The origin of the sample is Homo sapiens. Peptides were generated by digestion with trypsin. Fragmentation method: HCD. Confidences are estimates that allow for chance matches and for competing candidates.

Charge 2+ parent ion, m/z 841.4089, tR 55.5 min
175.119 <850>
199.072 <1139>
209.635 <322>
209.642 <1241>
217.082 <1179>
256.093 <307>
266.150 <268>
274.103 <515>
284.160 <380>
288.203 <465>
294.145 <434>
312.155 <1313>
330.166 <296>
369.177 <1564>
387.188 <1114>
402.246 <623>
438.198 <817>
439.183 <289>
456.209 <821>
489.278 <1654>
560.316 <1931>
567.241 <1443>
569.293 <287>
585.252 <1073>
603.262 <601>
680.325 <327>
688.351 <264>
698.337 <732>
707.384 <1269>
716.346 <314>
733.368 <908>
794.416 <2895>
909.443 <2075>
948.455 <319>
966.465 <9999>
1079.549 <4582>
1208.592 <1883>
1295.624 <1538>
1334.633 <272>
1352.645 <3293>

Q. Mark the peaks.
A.
y1	175.119
b2-H2O	199.072
b2	217.082
internal-GSE-H2O	256.093
internal-GSE	274.103
y2	288.203
b3-H2O	312.155
b3	330.166
b4-H2O	369.177
b4	387.188
y3	402.246
b5-H2O	456.209
y4	489.278
y5	560.316
b6-H2O	585.252
b6	603.262
a7	688.351
b7-H2O	698.337
y6	707.384
b7	716.346
y14++	733.368
y7	794.416
y8	909.443
y9-H2O	948.455
y9	966.465
y10	1079.549
y11	1208.592
y12	1295.624
y13-H2O	1334.633
y13	1352.645

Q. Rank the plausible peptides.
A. ESIGSELGN[+0.9840]SFASNIR [0.99]